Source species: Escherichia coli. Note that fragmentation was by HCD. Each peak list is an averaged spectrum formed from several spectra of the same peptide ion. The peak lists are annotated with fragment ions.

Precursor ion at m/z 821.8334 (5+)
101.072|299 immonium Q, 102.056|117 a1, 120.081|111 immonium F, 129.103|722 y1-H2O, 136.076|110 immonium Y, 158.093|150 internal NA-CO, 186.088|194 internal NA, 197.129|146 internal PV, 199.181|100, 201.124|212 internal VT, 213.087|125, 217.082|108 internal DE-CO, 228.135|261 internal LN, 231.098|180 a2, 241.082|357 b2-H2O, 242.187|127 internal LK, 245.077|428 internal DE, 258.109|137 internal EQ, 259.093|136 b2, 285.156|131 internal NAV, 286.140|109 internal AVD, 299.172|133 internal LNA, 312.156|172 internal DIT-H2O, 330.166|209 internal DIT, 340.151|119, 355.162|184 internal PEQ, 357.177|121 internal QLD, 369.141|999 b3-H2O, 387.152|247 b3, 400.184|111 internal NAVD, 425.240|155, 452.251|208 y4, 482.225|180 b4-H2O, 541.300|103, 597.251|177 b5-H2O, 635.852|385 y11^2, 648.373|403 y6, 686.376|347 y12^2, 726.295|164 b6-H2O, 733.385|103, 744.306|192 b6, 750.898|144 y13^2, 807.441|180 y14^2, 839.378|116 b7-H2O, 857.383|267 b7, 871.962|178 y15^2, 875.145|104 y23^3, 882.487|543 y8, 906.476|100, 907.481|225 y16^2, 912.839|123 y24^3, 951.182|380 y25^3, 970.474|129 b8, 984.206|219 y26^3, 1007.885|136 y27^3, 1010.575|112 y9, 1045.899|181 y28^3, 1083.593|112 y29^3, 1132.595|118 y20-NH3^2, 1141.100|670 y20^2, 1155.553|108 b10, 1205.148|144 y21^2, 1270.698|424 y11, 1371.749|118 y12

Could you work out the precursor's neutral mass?
4104.131 Da. Working: subtract the proton mass 1.00728 from the m/z, then multiply by 5.

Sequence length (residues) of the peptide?
36 amino acid residues.

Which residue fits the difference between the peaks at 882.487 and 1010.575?
A gap of 128.088 fits lysine (K), residue mass 128.095.

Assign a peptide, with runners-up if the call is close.
EEQLDELLNAVDITLKPEQIAELETPYKPHPVTGFK
ID confidence: confident

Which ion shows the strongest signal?
It is b3-H2O at m/z 369.141: the first 3 residues (EEQ), charge 1+ after loss of water.

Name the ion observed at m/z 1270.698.
The peak at m/z 1270.698 is y11: the last 11 residues (PYKPHPVTGFK), charge 1+.

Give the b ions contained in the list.
b2, b3, b6, b7, b8 and b10.

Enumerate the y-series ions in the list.
y4, y6, y8, y9, y11, y12, y13, y14, y15, y16, y20, y21, y23, y24, y25, y26, y27, y28 and y29.